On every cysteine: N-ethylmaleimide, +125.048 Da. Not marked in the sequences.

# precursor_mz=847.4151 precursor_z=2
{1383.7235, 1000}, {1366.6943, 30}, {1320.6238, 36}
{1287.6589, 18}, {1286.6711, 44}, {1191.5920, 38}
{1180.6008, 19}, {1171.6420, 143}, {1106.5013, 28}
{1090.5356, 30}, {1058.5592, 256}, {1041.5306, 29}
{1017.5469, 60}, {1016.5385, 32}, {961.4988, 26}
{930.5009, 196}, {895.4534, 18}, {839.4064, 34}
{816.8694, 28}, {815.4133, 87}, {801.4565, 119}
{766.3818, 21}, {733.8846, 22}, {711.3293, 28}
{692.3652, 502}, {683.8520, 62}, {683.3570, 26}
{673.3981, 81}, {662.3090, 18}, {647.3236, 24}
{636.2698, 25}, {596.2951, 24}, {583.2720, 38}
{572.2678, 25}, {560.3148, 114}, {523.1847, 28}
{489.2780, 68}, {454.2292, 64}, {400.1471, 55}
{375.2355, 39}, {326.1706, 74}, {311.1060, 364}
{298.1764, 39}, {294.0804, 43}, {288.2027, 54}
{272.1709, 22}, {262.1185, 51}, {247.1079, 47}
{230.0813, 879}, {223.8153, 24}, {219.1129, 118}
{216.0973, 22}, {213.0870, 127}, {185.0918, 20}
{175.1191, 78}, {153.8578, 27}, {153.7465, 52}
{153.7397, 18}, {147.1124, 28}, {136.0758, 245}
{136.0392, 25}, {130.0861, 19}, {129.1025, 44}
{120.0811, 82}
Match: YM(ox)PDIQEQLANSLR [0.99]
Modifications: oxidation on M2; Elemental formula: C72H116N20O25S; Theoretical neutral mass: 1692.8141 Da; Backbone bonds with an ion: 12 of 13; Precursor neutral mass: 1692.816 Da; Residues whose order the peaks leave open: Y1-M2
Assigned peaks: 136.0758 -> imm(Y); 175.1191 -> y1; 185.0918 -> int(PD-28); 213.0870 -> int(PD); 247.1079 -> b2-64; 288.2027 -> y2; 311.1060 -> b2; 326.1706 -> int(PDI); 375.2355 -> y3; 454.2292 -> int(PDIQ); 489.2780 -> y4; 523.1847 -> b4; 560.3148 -> y5; 572.2678 -> b5-64; 583.2720 -> int(PDIQE); 636.2698 -> b5; 673.3981 -> y6; 683.3570 -> y12-18^2; 683.8520 -> y12-17^2; 692.3652 -> y12^2; 711.3293 -> int(PDIQEQ); 801.4565 -> y7; 815.4133 -> prec-64^2; 930.5009 -> y8; 1041.5306 -> y9-17; 1058.5592 -> y9; 1171.6420 -> y10; 1286.6711 -> y11; 1366.6943 -> y12-17; 1383.7235 -> y12

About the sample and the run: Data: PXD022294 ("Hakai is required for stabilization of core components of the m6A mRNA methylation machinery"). The sample material stems from Drosophila melanogaster. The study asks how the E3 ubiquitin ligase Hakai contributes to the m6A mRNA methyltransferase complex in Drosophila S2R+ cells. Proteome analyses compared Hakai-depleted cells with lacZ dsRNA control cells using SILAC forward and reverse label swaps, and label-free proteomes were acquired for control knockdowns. Digestion: trypsin. The instrument in this experiment was Q Exactive Plus; ions were fragmented by HCD.